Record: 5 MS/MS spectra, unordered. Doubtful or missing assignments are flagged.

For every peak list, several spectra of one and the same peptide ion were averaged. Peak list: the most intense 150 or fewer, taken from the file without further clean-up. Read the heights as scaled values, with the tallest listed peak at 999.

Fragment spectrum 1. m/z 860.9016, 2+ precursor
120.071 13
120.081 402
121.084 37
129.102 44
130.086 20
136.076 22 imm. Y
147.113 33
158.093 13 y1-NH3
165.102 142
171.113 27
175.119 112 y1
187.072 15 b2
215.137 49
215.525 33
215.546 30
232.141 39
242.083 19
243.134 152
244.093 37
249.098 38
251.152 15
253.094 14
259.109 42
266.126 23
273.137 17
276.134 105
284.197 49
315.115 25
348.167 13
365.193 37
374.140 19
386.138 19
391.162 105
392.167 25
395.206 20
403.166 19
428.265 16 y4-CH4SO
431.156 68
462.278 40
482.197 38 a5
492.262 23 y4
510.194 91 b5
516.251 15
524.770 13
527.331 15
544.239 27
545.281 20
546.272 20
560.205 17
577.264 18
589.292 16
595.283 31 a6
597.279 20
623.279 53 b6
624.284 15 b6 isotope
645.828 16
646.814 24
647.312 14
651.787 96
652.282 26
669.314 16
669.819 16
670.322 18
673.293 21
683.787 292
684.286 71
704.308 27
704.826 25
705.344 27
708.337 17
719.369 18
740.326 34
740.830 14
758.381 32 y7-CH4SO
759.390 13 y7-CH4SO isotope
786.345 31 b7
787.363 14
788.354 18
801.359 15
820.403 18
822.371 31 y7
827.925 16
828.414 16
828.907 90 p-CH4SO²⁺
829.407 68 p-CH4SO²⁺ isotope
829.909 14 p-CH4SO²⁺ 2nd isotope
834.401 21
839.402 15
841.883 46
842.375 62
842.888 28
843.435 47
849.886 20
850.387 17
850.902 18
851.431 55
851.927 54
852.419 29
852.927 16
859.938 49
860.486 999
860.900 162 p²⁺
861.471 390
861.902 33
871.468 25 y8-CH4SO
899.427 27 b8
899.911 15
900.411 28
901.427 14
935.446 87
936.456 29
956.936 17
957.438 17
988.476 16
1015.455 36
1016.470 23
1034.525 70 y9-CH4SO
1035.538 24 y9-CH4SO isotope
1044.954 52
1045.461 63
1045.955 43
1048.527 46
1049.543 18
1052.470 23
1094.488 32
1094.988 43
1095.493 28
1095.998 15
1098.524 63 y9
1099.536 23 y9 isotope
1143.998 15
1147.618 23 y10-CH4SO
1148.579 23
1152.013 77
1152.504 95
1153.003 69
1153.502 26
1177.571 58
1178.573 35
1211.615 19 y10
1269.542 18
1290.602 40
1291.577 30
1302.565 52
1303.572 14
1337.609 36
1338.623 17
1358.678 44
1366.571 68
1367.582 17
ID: DAADHIYLSQDLGM(+15.99)R (confidence 90%)
Residues whose order the peaks leave open: D1-A2, A3-H5, S9-D11, L12-M14

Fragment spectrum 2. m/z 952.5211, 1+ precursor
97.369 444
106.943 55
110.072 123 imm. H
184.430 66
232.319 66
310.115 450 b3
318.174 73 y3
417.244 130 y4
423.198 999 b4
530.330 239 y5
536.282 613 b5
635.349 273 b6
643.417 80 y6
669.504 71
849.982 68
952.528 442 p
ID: DGHLIVNGK (confidence 99%)
Residues whose order the peaks leave open: D1-H3, N7-K9

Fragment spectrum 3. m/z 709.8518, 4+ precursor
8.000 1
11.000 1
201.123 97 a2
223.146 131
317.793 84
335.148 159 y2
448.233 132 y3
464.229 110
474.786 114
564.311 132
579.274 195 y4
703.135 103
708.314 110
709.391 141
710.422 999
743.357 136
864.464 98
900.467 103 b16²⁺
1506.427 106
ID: DLNDKGTTIILTTHYLEEAEMLC(+57.02)R (confidence 60%)

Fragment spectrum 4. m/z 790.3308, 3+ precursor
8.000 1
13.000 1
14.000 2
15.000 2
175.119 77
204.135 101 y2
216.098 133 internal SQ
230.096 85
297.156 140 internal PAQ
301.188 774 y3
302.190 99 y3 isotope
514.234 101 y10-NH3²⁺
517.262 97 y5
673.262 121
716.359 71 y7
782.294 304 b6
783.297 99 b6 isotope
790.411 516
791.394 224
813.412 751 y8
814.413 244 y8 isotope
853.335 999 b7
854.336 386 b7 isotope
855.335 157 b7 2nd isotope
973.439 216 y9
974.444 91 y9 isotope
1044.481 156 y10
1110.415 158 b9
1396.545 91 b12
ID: C(+39.99)LLC(+57.02)HDAPC(+57.02)SQAC(+57.02)PAQTDPGK (confidence 99%)
Residues whose order the peaks leave open: C1-D6, P8-C9, S10-Q11, A15-Q16, T17-D18, G20-K21

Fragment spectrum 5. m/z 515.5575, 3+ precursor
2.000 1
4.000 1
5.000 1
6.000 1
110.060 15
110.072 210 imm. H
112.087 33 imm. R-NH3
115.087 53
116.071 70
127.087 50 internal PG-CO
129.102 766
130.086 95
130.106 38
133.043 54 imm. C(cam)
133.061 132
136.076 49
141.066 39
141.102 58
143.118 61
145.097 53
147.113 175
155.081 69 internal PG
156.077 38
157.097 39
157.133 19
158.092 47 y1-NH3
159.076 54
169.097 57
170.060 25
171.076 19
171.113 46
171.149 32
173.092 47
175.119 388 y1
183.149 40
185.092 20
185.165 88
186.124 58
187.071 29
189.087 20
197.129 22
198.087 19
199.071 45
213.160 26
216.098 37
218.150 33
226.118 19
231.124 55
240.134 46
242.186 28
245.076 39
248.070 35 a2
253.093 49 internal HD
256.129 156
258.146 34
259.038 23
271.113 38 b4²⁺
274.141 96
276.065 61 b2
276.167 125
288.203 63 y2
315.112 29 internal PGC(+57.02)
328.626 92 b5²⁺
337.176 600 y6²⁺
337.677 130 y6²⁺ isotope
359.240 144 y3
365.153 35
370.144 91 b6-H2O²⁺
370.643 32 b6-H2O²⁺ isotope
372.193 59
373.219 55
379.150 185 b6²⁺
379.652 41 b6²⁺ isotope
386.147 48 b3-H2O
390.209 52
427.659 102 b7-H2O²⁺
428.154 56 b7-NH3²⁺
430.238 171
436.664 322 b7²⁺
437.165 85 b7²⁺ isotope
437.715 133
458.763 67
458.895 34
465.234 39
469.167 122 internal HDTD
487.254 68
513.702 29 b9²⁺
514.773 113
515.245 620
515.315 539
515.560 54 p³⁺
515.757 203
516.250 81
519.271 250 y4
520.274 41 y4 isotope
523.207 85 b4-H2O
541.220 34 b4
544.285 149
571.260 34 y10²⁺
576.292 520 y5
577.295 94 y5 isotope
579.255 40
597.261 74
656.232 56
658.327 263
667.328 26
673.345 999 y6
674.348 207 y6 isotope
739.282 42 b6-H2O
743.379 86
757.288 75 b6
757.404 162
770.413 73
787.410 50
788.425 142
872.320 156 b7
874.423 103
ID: DC(+57.02)KHDTDPGC(+57.02)AIR (confidence 99%)
Residues whose order the peaks leave open: D1-C2

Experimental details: Sample: Escherichia coli. Fragmentation: HCD.